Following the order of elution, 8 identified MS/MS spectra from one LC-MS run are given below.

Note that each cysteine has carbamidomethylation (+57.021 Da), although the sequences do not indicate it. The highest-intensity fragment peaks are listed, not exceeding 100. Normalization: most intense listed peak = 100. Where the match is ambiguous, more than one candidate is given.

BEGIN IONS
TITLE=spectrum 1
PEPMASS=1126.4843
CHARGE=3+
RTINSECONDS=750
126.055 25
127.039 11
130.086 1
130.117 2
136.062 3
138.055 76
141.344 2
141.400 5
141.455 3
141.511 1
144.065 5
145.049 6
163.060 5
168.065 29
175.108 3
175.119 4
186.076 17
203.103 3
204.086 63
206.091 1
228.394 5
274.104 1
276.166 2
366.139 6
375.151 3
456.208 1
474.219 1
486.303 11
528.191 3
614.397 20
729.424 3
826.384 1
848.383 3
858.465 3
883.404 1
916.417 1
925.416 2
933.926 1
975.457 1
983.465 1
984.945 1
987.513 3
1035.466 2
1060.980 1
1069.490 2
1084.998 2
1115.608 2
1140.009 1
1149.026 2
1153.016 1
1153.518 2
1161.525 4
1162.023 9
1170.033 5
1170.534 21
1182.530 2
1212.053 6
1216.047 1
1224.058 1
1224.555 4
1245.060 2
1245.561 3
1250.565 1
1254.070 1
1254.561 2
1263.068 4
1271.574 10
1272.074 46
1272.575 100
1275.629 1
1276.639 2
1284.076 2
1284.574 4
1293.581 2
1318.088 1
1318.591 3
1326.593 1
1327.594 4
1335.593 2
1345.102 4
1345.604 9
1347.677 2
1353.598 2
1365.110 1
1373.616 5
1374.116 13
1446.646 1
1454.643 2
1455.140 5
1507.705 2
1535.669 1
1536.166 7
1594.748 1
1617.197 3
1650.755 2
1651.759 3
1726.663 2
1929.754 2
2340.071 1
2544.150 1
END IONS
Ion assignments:
y1: 175.119
y2: 276.166
y4: 486.303
y5: 614.397
y6: 729.424
y7: 858.465
y8: 987.513
y9: 1115.608
y10: 1275.629
y14: 1650.755
b2: 203.103
b4: 375.151
b5: 474.219
b5-H2O: 456.208
a2: 175.108
HexNAc fragment: 138.055
HexNAc fragment: 144.065
HexNAc-2H2O: 168.065
HexNAc-H2O: 186.076
HexNAc: 204.086
HexHexNAc: 366.139
Hex2HexNAc: 528.191
Y0^2: 1170.033
Y1^2: 1271.574
int TGD: 274.104
y10+i: 1276.639
y14+i: 1651.759
Possible peptides:
#1 TTGDVTN[Glycan:HexNAc2Hex3Fuc1]GSCACKEEDKPITR (confidence 90%)
PTMs: an N-glycan of composition HexNAc2Hex3Fuc1 on N7
Bond coverage: 13 of 20
Observed mass: 3376.431 Da
Order taken from the database: G3-D4, T6-N7, G8-A11, P18-I19

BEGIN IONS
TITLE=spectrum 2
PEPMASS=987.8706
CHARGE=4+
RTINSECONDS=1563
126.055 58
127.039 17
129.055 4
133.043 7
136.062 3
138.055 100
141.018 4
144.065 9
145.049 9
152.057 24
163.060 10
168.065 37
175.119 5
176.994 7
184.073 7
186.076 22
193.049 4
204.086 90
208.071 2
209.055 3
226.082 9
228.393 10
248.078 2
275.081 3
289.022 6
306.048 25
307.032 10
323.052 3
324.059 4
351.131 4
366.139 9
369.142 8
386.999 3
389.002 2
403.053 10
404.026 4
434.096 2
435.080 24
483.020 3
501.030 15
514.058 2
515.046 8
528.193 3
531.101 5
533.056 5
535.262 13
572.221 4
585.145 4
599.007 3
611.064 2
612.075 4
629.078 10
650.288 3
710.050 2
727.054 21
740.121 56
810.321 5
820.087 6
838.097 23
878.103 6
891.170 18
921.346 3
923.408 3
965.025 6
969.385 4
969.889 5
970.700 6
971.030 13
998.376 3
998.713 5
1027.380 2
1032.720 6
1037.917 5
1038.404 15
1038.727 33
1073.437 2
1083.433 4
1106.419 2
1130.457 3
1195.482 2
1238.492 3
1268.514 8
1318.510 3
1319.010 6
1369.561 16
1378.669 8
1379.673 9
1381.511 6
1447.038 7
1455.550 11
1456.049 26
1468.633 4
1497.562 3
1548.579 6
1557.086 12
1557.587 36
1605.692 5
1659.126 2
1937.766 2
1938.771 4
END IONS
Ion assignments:
y1: 175.119
y4: 535.262
y5: 650.288
y6: 810.321
y7: 923.408
y8: 1083.433
y10: 1268.514
y11: 1369.561
y12: 1468.633
y13: 1605.692
y16: 1937.766
y16^2: 969.385
y17^2: 1037.917
y18^2: 1073.437
y19^2: 1130.457
y21^2: 1238.492
y22^2: 1318.510
b2: 275.081
a1: 133.043
HexNAc fragment: 138.055
HexNAc fragment: 144.065
HexNAc-2H2O: 168.065
HexNAc-H2O: 186.076
HexNAc: 204.086
HexHexNAc: 366.139
Hex2HexNAc: 528.193
Y0^3: 970.700
Y0^2: 1455.550
Y1^2: 1557.086
y16^2+i: 969.889
Y0^3+i: 971.030
y22^2+i: 1319.010
Y0^2+i: 1456.049
Y1^2+i: 1557.587
y16+i: 1938.771
Possible peptides:
#1 CNCSENAHGCDHVTGQCLCDSSWR with an N-glycan of about 1038 Da, composition not settled (confidence 90%)
Observed mass: 3947.453 Da

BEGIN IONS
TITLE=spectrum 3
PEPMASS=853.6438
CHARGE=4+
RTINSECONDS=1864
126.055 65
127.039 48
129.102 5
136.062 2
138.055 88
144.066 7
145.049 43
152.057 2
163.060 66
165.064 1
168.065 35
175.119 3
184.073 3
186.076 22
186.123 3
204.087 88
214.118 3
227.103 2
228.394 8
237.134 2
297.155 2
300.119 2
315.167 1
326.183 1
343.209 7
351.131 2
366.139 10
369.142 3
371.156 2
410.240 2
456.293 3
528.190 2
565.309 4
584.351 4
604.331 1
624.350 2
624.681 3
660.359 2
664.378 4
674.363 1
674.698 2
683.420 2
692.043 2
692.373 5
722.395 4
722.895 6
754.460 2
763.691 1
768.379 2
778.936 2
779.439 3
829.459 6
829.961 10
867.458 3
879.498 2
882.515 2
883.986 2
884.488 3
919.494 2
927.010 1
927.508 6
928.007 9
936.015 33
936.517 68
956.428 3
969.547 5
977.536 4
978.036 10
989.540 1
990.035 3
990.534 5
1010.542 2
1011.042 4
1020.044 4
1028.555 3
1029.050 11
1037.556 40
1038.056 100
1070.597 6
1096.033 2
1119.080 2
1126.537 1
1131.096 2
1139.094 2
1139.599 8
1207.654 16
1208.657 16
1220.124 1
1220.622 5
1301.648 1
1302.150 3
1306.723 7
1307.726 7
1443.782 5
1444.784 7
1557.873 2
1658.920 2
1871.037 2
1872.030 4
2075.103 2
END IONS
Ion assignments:
y1: 175.119
y3: 343.209
y4: 456.293
y5: 584.351
y6: 683.420
y7: 754.460
y8: 882.515
y9: 969.547
y10: 1070.597
y11: 1207.654
y11^2: 604.331
y12: 1306.723
y13: 1443.782
y13^2: 722.395
y14^2: 778.936
y15^2: 829.459
b2: 214.118
b3: 315.167
b5: 565.309
b6: 664.378
y3-NH3: 326.183
b3-H2O: 297.155
b4-H2O: 410.240
a2: 186.123
HexNAc fragment: 138.055
HexNAc fragment: 144.066
HexNAc-2H2O: 168.065
HexNAc-H2O: 186.076
HexNAc: 204.087
HexHexNAc: 366.139
Hex2HexNAc: 528.190
Y0^3: 624.350
Y1^3: 692.043
Y0^2: 936.015
Y1^2: 1037.556
Y2^2: 1139.094
Y3^2: 1220.124
Y0: 1871.037
int HV: 237.134
Y0^3+i: 624.681
y13^2+i: 722.895
y14^2+i: 779.439
y15^2+i: 829.961
Y0^2+i: 936.517
y11+i: 1208.657
y12+i: 1307.726
y13+i: 1444.784
Possible peptides:
#1 N[Glycan:HexNAc2Hex7]VTLHVHTSQAVQLPAR (confidence 90%)
PTMs: an N-glycan of composition HexNAc2Hex7 on N1
Bond coverage: 14 of 16
Observed mass: 3410.546 Da
Order taken from the database: N1-V2, P15-A16

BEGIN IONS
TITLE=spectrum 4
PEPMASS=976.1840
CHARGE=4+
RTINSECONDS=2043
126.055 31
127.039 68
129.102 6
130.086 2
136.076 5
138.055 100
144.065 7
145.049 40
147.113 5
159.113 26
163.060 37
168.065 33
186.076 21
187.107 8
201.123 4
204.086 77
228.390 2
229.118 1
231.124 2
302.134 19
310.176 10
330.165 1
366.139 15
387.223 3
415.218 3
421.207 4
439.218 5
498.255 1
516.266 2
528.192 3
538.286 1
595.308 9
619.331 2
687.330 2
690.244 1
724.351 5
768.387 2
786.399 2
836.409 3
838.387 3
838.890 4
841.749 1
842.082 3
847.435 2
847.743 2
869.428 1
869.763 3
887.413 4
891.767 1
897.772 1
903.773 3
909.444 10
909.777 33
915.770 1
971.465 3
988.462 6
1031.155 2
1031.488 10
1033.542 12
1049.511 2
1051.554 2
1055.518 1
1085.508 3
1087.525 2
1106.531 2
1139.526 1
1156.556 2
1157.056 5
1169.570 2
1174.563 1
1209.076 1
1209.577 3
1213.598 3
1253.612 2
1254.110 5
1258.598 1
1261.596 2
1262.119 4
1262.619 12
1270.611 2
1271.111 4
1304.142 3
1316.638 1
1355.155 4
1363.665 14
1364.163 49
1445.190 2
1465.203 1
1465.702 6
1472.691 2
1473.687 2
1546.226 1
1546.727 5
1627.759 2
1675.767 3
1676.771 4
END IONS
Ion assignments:
y1: 147.113
y2: 310.176
y3: 439.218
y4: 538.286
y5: 595.308
y6: 724.351
y7: 887.413
y8: 988.462
y9: 1087.525
y10: 1174.563
y11: 1261.596
y13: 1472.691
y15^2: 869.428
b2: 187.107
b3: 302.134
b4: 415.218
b5: 516.266
b7: 687.330
b8: 786.399
b10: 1051.554
b15^2: 768.387
y1-H2O: 129.102
y1-NH3: 130.086
y3-H2O: 421.207
y10-H2O: 1156.556
b5-H2O: 498.255
b10-H2O: 1033.542
a2: 159.113
a4: 387.223
HexNAc fragment: 138.055
HexNAc fragment: 144.065
HexNAc-2H2O: 168.065
HexNAc-H2O: 186.076
HexNAc: 204.086
HexHexNAc: 366.139
Hex2HexNAc: 528.192
Y0^3: 841.749
Y1^3: 909.444
Y3^3: 1031.155
Y0^2: 1262.119
Y1^2: 1363.665
Y2^2: 1465.203
Y3^2: 1546.226
int VT: 201.123
int DI: 229.118
int DIT: 330.165
immonium Y: 136.076
Y0^3+i: 842.082
y13+i: 1473.687
Possible peptides:
#1 SVDITNGVKHPN[Glycan:HexNAc2Hex6]SSVTYEGVEYK (confidence 90%)
PTMs: an N-glycan of composition HexNAc2Hex6 on N12
Bond coverage: 18 of 22
Observed mass: 3900.707 Da
Order taken from the database: S1-V2, N6-G7, K9-H10, P11-N12

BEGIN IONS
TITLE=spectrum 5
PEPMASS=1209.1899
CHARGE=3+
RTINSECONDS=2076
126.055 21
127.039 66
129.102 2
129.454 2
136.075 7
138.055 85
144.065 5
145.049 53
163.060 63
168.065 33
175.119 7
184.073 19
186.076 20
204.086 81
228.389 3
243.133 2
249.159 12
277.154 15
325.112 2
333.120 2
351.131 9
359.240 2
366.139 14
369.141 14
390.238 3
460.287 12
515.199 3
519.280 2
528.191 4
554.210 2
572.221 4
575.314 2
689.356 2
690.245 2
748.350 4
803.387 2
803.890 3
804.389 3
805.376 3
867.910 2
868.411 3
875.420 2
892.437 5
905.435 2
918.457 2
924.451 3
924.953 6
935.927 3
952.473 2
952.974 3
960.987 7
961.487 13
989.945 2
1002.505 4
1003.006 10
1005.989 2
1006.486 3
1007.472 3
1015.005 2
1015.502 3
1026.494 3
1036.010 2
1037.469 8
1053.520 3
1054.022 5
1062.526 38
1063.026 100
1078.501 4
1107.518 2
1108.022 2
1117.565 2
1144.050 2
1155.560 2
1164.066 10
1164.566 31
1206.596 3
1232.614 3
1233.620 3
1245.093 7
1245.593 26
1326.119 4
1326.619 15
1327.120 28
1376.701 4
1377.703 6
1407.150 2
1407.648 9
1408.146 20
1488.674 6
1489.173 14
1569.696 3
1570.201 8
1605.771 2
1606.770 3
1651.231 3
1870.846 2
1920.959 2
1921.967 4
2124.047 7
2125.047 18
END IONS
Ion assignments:
y1: 175.119
y3: 359.240
y4: 460.287
y5: 575.314
y6: 689.356
y7: 804.389
y8: 875.420
b2: 277.154
b3: 390.238
b4: 519.280
b7: 748.350
b8: 805.376
b9: 918.457
b12: 1232.614
a2: 249.159
HexNAc fragment: 138.055
HexNAc fragment: 144.065
HexNAc-2H2O: 168.065
HexNAc-H2O: 186.076
HexNAc: 204.086
HexHexNAc: 366.139
Hex2HexNAc: 528.191
Y0^2: 960.987
Y1^2: 1062.526
Y2^2: 1164.066
Y3^2: 1245.093
Y4^2: 1326.119
Y5^2: 1407.150
Y0: 1920.959
Y1: 2124.047
immonium Y: 136.075
Y0^2+i: 961.487
Y1^2+i: 1063.026
Y2^2+i: 1164.566
b12+i: 1233.620
Y3^2+i: 1245.593
Y4^2+i: 1326.619
Y4^2+2i: 1327.120
Y5^2+i: 1407.648
Y5^2+2i: 1408.146
Y0+i: 1921.967
Y1+i: 2125.047
Possible peptides:
#1 IYLEGGDGIKADN[Glycan:HexNAc2Hex8]DTALR isolated at M+2 (confidence 90%)
PTMs: an N-glycan of composition HexNAc2Hex8 on N13
Bond coverage: 13 of 17
Observed mass: 3624.548 Da (M+2 peak)
Order taken from the database: I1-Y2, G5-D7, A16-L17

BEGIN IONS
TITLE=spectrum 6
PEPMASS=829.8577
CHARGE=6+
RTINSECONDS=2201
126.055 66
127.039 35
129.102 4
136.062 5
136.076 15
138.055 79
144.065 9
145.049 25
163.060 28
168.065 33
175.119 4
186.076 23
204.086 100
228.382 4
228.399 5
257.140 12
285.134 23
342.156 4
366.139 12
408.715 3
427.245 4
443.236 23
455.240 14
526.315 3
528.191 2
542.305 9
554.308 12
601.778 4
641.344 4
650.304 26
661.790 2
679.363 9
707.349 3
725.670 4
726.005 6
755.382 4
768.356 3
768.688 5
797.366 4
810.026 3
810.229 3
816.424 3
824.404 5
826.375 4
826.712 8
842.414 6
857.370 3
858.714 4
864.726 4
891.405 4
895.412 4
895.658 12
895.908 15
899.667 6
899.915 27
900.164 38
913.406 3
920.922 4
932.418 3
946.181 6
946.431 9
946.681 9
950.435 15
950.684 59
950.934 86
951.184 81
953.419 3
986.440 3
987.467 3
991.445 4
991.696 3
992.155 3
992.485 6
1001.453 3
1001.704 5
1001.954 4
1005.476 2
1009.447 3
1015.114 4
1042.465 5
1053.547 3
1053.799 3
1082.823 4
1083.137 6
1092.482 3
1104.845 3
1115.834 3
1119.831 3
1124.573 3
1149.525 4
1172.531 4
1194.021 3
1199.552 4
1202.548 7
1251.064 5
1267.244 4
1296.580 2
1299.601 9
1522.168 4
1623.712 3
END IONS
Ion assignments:
y1: 175.119
y4: 443.236
y5: 542.305
y6: 679.363
y7: 816.424
y7^2: 408.715
y10: 1202.548
y10^2: 601.778
y11: 1299.601
y11^2: 650.304
y18^3: 725.670
y19^3: 768.356
y20^3: 797.366
y21^3: 826.375
b2: 285.134
b3: 342.156
b4: 455.240
b5: 554.308
b6: 641.344
b8: 755.382
b9: 842.414
b10: 1005.476
b18^2: 946.431
b20^2: 1092.482
b9-H2O: 824.404
b10-H2O: 987.467
a2: 257.140
a4: 427.245
a5: 526.315
HexNAc fragment: 138.055
HexNAc fragment: 144.065
HexNAc-2H2O: 168.065
HexNAc-H2O: 186.076
HexNAc: 204.086
HexHexNAc: 366.139
Hex2HexNAc: 528.191
Y0^4: 899.667
Y1^4: 950.435
immonium Y: 136.076
y18^3+i: 726.005
y19^3+i: 768.688
y21^3+i: 826.712
Y1^4+i: 950.684
Y1^4+2i: 950.934
Y1^4+3i: 951.184
Possible peptides:
#1 HFGLVSGGSYN[Glycan:HexNAc2Hex6]SSQGCRPYEIPPCEHHVPGNR (confidence 90%)
PTMs: an N-glycan of composition HexNAc2Hex6 on N11
Bond coverage: 21 of 31
Observed mass: 4973.103 Da
Order taken from the database: H1-F2, G15-P18, Y19-E20, P23-E25, P29-N31

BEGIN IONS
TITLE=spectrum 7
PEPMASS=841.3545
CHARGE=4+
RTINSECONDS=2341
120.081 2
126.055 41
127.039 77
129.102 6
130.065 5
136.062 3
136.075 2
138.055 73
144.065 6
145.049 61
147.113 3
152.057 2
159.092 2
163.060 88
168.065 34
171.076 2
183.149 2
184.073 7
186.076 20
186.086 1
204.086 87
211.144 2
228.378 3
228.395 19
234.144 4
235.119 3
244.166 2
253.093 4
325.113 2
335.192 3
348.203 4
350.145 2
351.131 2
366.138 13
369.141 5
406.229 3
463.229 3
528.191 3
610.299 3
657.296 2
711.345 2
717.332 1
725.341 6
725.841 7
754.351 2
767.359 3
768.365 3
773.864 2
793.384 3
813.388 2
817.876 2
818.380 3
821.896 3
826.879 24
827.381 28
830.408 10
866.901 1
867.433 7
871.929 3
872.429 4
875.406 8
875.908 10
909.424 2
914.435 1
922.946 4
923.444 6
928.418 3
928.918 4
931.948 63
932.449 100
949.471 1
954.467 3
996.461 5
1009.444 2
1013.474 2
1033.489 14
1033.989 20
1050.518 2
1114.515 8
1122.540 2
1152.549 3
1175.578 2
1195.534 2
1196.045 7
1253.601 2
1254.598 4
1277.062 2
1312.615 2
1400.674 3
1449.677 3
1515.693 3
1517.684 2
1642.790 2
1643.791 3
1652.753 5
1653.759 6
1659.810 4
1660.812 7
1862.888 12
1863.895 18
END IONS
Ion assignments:
y1: 147.113
y2: 234.144
y3: 335.192
y4: 406.229
y7: 793.384
y9: 949.471
y10: 1050.518
y12: 1312.615
y13: 1449.677
y13^2: 725.341
y14^2: 773.864
b2: 211.144
b3: 348.203
b4: 463.229
b5: 610.299
b6: 711.345
b7: 768.365
b8: 867.433
b9: 954.467
b11: 1254.598
y1-H2O: 129.102
y9-NH3: 932.449
y10-NH3: 1033.489
b10-H2O: 1122.540
a2: 183.149
HexNAc fragment: 138.055
HexNAc fragment: 144.065
HexNAc-2H2O: 168.065
HexNAc-H2O: 186.076
HexNAc: 204.086
HexHexNAc: 366.138
Hex2HexNAc: 528.191
Y0^2: 830.408
Y1^2: 931.948
Y3^2: 1114.515
Y4^2: 1195.534
Y0: 1659.810
Y1: 1862.888
int NA: 186.086
int PH: 235.119
int HD: 253.093
int PHD: 350.145
immonium F: 120.081
y13^2+i: 725.841
Y0+i: 1660.812
Y1+i: 1863.895
Possible peptides:
#1 IPHDFTGVSWN[Glycan:HexNAc2Hex8]ATSK (confidence 90%)
PTMs: an N-glycan of composition HexNAc2Hex8 on N11
Bond coverage: 13 of 14
Observed mass: 3361.389 Da
Order taken from the database: W10-N11

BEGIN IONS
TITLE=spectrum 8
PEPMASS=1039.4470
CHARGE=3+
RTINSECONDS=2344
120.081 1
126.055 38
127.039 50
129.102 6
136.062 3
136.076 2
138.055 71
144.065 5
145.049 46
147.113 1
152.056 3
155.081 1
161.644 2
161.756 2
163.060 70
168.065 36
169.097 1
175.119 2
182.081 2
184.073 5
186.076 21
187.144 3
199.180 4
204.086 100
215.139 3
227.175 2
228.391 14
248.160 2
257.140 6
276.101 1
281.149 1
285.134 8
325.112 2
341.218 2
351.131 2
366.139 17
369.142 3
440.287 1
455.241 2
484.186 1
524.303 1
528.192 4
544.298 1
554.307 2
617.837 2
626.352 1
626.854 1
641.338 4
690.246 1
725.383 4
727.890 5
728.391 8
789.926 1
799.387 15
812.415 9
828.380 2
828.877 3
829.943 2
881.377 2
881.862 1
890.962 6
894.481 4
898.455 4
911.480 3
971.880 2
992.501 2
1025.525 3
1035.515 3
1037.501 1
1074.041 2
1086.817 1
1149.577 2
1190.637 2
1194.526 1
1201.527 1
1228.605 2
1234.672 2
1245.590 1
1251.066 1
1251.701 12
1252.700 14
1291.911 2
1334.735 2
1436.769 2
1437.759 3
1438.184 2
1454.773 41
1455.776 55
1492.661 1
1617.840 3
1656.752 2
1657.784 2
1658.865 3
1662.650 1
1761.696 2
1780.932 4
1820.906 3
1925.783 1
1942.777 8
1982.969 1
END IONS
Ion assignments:
y1: 147.113
y2: 248.160
y4: 524.303
y6: 725.383
y7: 812.415
y8: 911.480
y9: 1025.525
b2: 227.175
b3: 341.218
b4: 440.287
b7: 728.391
y1-H2O: 129.102
a2: 199.180
HexNAc fragment: 138.055
HexNAc fragment: 144.065
HexNAc-2H2O: 168.065
HexNAc-H2O: 186.076
HexNAc: 204.086
HexHexNAc: 366.139
Hex2HexNAc: 528.192
Y0^2: 626.352
Y1^2: 727.890
Y0: 1251.701
Y1: 1454.773
int LT-CO: 187.144
int LT: 215.139
immonium Y: 136.076
Y0^2+i: 626.854
Y0+i: 1252.700
Y1+i: 1455.776
Possible peptides:
#1 LLN[Glycan:HexNAc2Hex9]VSSNYLTK (confidence 90%)
PTMs: an N-glycan of composition HexNAc2Hex9 on N3
Bond coverage: 7 of 10
Observed mass: 3115.319 Da
Order taken from the database: S6-N7, Y8-L9

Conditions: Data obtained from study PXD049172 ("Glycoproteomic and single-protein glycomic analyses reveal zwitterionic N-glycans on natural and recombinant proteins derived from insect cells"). The study's record names Spodoptera frugiperda and Trichoplusia ni. Qualitative glycoproteomic survey of the native N-glycoproteome of insect cell lines used for recombinant protein production, looking for non-human glycan features such as phosphorylcholine and glucuronic acid. Whole-cell tryptic digests were enriched for glycopeptides by ion-pairing HILIC, and individual fractions were analysed by LC-MS/MS. These runs are fractions of a single pooled Sf9 sample. Sample details: strain: Sf9; material: whole cell lysate; medium: IPL-41 medium without additives; time: 4 days; extract: tryptic glycopeptides, IP-HILIC enriched; fraction: IP-HILIC fraction 35. Cleavage enzyme: trypsin. Mass spectrometer used: Orbitrap Exploris 480.